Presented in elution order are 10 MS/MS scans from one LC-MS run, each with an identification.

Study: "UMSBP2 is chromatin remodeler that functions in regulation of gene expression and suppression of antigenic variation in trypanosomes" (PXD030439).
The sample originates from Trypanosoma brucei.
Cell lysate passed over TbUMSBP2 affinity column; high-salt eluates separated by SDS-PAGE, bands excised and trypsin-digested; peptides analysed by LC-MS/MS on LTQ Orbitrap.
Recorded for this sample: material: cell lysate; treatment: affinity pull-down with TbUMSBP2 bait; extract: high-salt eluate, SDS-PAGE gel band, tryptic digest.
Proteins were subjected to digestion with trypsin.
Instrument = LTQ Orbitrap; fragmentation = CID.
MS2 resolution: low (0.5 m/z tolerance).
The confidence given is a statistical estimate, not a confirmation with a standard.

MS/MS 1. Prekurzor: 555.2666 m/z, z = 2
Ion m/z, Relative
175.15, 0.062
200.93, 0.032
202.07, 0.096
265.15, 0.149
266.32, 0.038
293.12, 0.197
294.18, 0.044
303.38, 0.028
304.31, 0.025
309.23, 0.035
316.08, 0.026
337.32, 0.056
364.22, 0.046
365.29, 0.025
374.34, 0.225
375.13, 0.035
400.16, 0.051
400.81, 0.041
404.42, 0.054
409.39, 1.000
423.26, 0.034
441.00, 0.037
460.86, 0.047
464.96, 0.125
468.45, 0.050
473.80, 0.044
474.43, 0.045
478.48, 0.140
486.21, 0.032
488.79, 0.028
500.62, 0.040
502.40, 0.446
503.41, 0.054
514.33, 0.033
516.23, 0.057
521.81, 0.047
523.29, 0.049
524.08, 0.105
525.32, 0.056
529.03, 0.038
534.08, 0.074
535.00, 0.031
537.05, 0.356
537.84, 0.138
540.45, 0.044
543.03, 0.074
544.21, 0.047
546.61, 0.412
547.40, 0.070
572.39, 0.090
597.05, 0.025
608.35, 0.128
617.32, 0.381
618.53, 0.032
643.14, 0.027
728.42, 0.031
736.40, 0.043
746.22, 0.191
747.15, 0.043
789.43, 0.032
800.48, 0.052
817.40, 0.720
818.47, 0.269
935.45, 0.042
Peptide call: YEAEDKAQR (0.99)
Modifications: none | Backbone bonds with an ion: 7 of 8 | Source protein: Heat shock protein 70 (Tb11.01.3110, Q383E5)
Ions assigned: 409.39 [y7++] | 817.40 [y7] | 502.40 [y4] | 546.61 [p-H2O++] | 617.32 [y5] | 818.47 [y7 13C] | 374.34 [y3] | 293.12 [b2] | 746.22 [y6] | 265.15 [a2] | 608.35 [b5] | 464.96 [y8-H2O++] | 175.15 [y1] | 503.41 [y4 13C] | 800.48 [y7-NH3] | 364.22 [b3] | 747.15 [y6 13C] | 736.40 [b6] | 935.45 [b8] | 789.43 [b7-H2O] | 728.42 [y6-H2O] | 303.38 [y2]

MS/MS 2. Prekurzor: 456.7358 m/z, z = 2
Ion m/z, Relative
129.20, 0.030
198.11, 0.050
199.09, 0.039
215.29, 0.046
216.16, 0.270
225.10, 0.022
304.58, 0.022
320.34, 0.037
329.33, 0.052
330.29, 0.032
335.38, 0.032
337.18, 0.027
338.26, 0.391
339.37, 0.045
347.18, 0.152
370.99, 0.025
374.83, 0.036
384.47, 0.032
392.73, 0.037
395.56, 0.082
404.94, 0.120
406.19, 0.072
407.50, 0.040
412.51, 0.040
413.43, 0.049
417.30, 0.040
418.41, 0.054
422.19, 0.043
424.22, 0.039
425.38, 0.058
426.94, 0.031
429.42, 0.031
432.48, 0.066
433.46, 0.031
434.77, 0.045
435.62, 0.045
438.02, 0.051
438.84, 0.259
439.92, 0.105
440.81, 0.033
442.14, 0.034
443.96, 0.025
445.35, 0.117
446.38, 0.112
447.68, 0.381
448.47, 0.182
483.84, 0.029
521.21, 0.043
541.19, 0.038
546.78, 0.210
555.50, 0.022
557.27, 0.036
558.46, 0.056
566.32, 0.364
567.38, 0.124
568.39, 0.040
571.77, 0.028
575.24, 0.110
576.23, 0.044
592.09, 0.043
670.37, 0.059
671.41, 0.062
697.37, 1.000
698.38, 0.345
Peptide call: SKMVEYR (0.98)
Modifications: none | Backbone bonds with an ion: 3 of 6
Ions assigned: 697.37 [y5] | 338.26 [y2] | 447.68 [p-H2O++] | 566.32 [y4] | 698.38 [y5 13C] | 216.16 [b2] | 347.18 [b3] | 567.38 [y4 13C] | 575.24 [b5] | 198.11 [b2-H2O] | 576.23 [b5 13C] | 557.27 [b5-H2O]

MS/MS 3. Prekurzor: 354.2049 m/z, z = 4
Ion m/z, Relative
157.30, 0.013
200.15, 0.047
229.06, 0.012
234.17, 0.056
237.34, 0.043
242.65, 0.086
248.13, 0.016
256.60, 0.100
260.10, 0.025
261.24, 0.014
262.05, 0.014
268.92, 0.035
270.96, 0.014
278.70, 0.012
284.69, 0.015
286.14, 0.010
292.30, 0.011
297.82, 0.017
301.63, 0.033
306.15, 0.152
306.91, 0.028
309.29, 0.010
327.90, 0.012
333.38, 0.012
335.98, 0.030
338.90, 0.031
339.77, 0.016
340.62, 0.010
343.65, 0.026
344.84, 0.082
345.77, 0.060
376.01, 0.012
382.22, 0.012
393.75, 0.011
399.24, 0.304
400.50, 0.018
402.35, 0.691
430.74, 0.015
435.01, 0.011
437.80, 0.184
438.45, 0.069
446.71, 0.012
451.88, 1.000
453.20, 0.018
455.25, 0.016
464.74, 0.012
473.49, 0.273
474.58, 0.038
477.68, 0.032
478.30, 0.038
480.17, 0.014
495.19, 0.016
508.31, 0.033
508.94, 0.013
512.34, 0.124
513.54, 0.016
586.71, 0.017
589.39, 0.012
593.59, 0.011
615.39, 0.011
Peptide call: RNQIVITNDKGR (0.99)
Modifications: none | Backbone bonds with an ion: 3 of 11
Ions assigned: 451.88 [y8++] | 402.35 [y7++] | 399.24 [b3] | 306.15 [b5++] | 512.34 [b4] | 256.60 [b4++] | 200.15 [b3++] | 508.31 [y9++] | 513.54 [b4 13C]

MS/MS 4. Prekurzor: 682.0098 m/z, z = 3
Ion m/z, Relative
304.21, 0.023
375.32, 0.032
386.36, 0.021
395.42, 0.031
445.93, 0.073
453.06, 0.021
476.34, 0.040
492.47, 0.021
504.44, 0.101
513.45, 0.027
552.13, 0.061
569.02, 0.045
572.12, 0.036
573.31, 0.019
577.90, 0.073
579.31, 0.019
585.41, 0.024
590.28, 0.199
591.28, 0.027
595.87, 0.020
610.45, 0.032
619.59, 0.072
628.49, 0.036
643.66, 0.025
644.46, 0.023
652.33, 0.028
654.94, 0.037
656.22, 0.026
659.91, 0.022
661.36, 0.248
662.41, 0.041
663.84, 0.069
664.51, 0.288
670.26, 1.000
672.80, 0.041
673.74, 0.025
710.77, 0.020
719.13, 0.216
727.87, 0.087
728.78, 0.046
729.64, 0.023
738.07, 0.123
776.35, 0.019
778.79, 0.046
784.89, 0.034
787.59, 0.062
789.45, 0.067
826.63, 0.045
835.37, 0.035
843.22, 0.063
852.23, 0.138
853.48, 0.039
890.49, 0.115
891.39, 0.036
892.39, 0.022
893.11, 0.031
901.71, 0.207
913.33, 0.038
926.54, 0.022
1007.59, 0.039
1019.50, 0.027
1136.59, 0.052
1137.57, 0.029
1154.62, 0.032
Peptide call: ELVEVRNNAETQANTAER (0.99)
Modifications: none | Backbone bonds with an ion: 13 of 17 | Source protein: Heat shock 70 kDa protein, mitochondrial, putative (Tb06.4F7.750, Q585X3)
Ions assigned: 661.36 [y6] | 719.13 [b13-H2O++] | 901.71 [y16++] | 590.28 [y5] | 852.23 [y15++] | 738.07 [y13++] | 890.49 [y8] | 504.44 [b9-H2O++] | 727.87 [b13++] | 577.90 [b10++] | 789.45 [y7] | 787.59 [y14++] | 662.41 [y6 13C] | 476.34 [y4] | 628.49 [b11++] | 891.39 [y8 13C] | 784.89 [b14++] | 375.32 [y3] | 1154.62 [b10] | 513.45 [b9++] | 591.28 [y5 13C] | 1019.50 [y9] | 304.21 [y2] | 659.91 [y12++]

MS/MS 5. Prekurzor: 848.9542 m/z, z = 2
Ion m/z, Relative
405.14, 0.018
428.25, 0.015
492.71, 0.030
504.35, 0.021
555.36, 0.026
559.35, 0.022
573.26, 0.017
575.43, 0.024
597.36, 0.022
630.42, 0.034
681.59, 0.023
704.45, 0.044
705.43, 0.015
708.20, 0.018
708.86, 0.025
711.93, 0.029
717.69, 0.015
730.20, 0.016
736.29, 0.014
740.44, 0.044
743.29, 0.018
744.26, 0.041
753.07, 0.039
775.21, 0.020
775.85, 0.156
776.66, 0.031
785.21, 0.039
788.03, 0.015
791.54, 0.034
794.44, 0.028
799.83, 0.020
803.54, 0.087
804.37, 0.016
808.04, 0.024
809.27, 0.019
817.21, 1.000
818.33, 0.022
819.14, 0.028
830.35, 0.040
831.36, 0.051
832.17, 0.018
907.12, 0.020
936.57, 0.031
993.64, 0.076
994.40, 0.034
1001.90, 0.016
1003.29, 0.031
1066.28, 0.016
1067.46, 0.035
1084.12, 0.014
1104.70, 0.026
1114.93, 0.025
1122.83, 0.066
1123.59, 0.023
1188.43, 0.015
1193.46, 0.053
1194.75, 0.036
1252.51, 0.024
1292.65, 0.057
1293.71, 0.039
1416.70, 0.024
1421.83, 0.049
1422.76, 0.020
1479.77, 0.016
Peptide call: M[+15.9949]KEVAESYLGKQVAK (0.99)
Modifications: oxidation on M1 | Backbone bonds with an ion: 9 of 14 | Source protein: Heat shock 70 kDa protein 4 (P11145)
Ions assigned: 775.85 [y14++ or b14++] | 993.64 [y9] | 1122.83 [y10] | 1292.65 [y12] | 1421.83 [y13] | 704.45 [b6] | 1293.71 [y12 13C] | 1067.46 [b9] | 630.42 [y6] | 791.54 [b7] | 936.57 [b8-H2O] | 1104.70 [y10-H2O] | 555.36 [y5-H2O] | 575.43 [b5] | 1252.51 [b11] | 597.36 [y11++] | 504.35 [b4] | 1422.76 [y13 13C] | 1479.77 [b13] | 705.43 [b6 13C]

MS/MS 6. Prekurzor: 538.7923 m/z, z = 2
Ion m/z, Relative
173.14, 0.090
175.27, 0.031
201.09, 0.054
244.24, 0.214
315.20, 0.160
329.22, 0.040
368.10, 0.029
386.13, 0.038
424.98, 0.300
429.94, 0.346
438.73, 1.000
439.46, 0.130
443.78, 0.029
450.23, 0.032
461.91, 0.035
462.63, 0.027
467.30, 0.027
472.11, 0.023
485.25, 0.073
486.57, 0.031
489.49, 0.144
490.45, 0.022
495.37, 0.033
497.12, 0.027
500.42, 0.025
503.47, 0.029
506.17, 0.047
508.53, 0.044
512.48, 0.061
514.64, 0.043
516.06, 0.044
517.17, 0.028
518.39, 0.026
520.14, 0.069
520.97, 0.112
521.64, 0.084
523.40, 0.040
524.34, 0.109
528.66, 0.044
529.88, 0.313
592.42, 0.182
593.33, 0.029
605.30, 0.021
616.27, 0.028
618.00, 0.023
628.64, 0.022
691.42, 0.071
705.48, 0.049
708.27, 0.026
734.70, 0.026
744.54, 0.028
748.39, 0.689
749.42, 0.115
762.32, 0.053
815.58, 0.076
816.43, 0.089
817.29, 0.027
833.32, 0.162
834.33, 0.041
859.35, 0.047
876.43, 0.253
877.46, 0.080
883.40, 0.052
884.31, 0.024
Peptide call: SLQGVNYAPK (0.99)
Modifications: none | Backbone bonds with an ion: 6 of 9 | Source protein: Flagellar radial spoke protein-like, putative (Tb03.28C22.890, Q57WA5)
Ions assigned: 438.73 [y8++] | 748.39 [y7] | 529.88 [p-H2O++] | 876.43 [y8] | 244.24 [y2] | 592.42 [y5] | 833.32 [b8] | 315.20 [y3] | 749.42 [y7 13C] | 173.14 [a2] | 816.43 [b8-NH3] | 877.46 [y8 13C] | 485.25 [b5] | 691.42 [y6] | 201.09 [b2] | 762.32 [b7] | 834.33 [b8 13C] | 329.22 [b3] | 386.13 [b4] | 368.10 [b4-H2O] | 593.33 [y5 13C] | 467.30 [b5-H2O] | 817.29 [b8-NH3 13C]

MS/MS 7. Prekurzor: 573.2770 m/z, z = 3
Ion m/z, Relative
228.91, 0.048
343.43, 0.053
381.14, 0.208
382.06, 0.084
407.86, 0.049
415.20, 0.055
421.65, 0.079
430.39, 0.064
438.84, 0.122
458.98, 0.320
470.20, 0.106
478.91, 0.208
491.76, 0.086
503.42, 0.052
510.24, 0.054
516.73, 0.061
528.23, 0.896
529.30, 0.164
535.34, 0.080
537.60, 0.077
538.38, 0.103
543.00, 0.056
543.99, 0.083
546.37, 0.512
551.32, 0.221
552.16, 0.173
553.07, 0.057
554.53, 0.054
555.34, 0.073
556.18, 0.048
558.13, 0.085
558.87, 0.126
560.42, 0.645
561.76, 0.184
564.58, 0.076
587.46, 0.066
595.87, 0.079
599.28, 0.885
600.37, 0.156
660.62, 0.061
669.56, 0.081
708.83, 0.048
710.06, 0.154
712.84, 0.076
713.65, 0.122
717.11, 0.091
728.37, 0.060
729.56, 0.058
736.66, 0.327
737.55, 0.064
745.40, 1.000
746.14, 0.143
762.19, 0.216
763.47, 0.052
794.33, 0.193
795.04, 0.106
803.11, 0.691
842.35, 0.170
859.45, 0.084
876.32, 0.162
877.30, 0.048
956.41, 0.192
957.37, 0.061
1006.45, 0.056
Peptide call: AENEELRNTDGDKAR (0.90)
Modifications: none | Backbone bonds with an ion: 5 of 14 | Source protein: Flagellar attachment zone protein 1 conserved domain-containing protein (Tb07.28B13.760, Q57WE8)
Ions assigned: 528.23 [y5-H2O] | 546.37 [y5] | 736.66 [b13++] | 762.19 [y7] | 478.91 [b8++] | 956.41 [b8] | 842.35 [b7] | 876.32 [y8] | 438.84 [y8++] | 470.20 [b8-NH3++ or b8-H2O++] | 491.76 [b13+++] | 421.65 [b7++] | 516.73 [y9++] | 957.37 [b8 13C] | 877.30 [y8 13C]

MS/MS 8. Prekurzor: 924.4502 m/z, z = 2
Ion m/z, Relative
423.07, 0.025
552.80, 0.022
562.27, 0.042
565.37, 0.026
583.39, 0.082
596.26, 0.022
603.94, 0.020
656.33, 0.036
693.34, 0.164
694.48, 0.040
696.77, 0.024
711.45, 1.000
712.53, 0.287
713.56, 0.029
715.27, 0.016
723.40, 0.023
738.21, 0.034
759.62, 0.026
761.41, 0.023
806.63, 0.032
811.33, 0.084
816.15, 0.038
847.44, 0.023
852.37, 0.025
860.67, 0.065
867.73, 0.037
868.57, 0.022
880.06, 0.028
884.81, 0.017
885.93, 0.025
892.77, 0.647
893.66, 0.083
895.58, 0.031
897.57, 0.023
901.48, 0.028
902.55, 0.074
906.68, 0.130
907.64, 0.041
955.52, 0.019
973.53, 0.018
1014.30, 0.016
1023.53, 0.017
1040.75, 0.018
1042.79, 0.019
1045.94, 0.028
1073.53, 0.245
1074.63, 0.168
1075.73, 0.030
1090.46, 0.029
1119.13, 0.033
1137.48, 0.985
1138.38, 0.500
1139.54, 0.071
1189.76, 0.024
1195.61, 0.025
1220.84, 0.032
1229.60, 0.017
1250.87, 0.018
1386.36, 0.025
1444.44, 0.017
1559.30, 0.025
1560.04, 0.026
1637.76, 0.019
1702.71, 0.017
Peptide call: M[+15.9949]REELAEFDPPLDAAK (0.90)
Modifications: oxidation on M1 | Backbone bonds with an ion: 2 of 15 | Source protein: Paraflagellar rod component, putative (Tb11.01.5100, Q382I7)
Ions assigned: 711.45 [y7] | 1137.48 [b9] | 1138.38 [b9 13C] | 712.53 [y7 13C] | 693.34 [y7-H2O] | 562.27 [b4] | 847.44 [a7] | 596.26 [y6-H2O] | 955.52 [y9-H2O]

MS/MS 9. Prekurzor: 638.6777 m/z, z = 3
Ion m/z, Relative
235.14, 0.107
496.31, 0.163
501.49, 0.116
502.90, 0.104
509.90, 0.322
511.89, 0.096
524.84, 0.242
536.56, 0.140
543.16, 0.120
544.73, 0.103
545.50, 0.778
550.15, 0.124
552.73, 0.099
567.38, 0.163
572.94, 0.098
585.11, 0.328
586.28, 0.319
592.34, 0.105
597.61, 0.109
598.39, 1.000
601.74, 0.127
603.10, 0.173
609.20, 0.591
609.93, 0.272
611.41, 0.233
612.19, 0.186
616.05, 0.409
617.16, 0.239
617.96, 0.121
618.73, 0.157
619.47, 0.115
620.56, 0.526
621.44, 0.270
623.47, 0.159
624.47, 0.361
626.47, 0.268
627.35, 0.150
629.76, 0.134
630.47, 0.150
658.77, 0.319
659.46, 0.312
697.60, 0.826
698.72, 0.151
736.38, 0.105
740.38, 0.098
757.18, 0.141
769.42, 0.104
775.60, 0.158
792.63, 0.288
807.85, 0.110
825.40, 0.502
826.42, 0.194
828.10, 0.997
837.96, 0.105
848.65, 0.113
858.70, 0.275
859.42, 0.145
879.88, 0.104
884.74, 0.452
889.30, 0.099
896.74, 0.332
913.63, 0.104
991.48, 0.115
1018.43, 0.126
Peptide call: RSQLDASEMAQVPVAALK (0.99)
Modifications: none | Backbone bonds with an ion: 10 of 17
Ions assigned: 598.39 [y6] | 828.10 [b16++] | 697.60 [y7] | 545.50 [b10++] | 609.20 [b11++] | 825.40 [y8] | 884.74 [b17++] | 896.74 [y9] | 509.90 [b9++] | 658.77 [b12++] | 792.63 [b15++] | 826.42 [y8 13C] | 698.72 [y7 13C] | 757.18 [b14++] | 1018.43 [b9] | 501.49 [y5] | 879.88 [y17++] | 740.38 [b7-H2O]

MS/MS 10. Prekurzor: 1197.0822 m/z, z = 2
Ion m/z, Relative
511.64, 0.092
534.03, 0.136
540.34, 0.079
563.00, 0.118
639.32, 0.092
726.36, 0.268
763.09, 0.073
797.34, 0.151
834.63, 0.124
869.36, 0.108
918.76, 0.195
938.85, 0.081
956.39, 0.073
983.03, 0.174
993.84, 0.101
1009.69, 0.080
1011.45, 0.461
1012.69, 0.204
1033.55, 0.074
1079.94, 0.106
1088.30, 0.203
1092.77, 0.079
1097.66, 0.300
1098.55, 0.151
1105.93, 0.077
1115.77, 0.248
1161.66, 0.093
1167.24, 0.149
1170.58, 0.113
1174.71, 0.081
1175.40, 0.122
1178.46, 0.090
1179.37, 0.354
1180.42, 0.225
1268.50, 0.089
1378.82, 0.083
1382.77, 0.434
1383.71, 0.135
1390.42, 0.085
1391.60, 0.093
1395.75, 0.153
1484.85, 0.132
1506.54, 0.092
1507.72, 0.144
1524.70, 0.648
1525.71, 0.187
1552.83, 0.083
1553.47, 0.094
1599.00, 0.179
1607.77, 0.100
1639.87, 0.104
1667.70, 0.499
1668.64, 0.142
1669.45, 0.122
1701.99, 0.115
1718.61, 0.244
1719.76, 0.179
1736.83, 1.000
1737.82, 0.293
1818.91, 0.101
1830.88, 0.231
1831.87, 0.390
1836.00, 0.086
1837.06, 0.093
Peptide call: AQTQEVPDELRDTLAYTDEAK (0.99)
Modifications: none | Backbone bonds with an ion: 12 of 20 | Source protein: DUF4201 domain-containing protein (Tb11.02.0210, Q386P9)
Ions assigned: 1736.83 [y15] | 1524.70 [y13] | 1667.70 [b15] | 1011.45 [y9] | 1382.77 [b12] | 1097.66 [y19++] | 1737.82 [y15 13C] | 726.36 [y6] | 1830.88 [b16] | 1525.71 [y13 13C] | 983.03 [y17++] | 1395.75 [y12] | 797.34 [y7] | 1507.72 [y13-NH3] | 1668.64 [b15 13C] | 1383.71 [b12 13C] | 834.63 [b15++] | 869.36 [b8] | 1639.87 [y14] | 1818.91 [y16-NH3] | 1161.66 [y20++] | 1837.06 [y16 13C] | 639.32 [b6-H2O] | 1836.00 [y16] | 540.34 [b5-H2O] | 763.09 [y13++]